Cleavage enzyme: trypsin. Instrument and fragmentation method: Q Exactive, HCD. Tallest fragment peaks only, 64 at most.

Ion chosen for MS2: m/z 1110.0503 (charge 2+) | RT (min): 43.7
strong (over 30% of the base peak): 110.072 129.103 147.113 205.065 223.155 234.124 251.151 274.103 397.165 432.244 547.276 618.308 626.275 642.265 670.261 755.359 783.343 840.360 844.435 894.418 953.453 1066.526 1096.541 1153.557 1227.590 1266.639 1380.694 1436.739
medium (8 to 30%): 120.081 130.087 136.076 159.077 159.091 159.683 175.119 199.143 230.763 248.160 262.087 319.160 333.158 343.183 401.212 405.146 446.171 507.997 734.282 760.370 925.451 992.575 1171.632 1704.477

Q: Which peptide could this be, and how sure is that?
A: {"SADMQHLGILGPMIHADIGDK": "very high"}

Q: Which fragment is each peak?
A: 110.072 = imm(H) | 129.103 = y1-H2O | 130.087 = y1-NH3 | 147.113 = y1 | 159.077 = b2 | 223.155 = internal HL-CO | 251.151 = internal HL | 274.103 = b3 | 319.160 = y3 | 397.165 = internal MQH | 405.146 = b4 | 432.244 = y4 | 446.171 = internal ADMQ | 547.276 = y5 | 618.308 = y6 | 642.265 = a6 | 670.261 = b6 | 755.359 = y7 | 783.343 = b7 | 840.360 = b8 | 894.418 = b17(2+) | 925.451 = a9 | 953.453 = b9 | 1066.526 = b10 | 1096.541 = y10 | 1153.557 = y11 | 1266.639 = y12 | 1436.739 = y14

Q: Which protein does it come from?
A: ferroxidase (cp, A0A1S3KL83), residues 853 to 873.

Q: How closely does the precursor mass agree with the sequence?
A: Error in ppm: -0.6 (calculated m/z 1110.0510).